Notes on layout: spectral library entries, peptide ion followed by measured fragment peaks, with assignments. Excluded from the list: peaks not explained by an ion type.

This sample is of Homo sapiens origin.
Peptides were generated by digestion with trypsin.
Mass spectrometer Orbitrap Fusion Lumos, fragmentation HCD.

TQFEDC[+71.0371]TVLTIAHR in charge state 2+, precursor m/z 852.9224
175.1194 48 y1
201.1243 12 int TV
230.1145 100 b2
312.1808 30 y2
377.1822 21 b3
383.2178 51 y3
496.3036 20 y4
597.3511 42 y5
710.4368 62 y6
738.3721 22 y12^2
809.5090 27 y7
843.9199 15 prec-18^2
910.5504 44 y8
1084.6050 48 y9
1199.6294 91 y10
1328.6698 62 y11
1475.7400 91 y12
Probability correct: 90%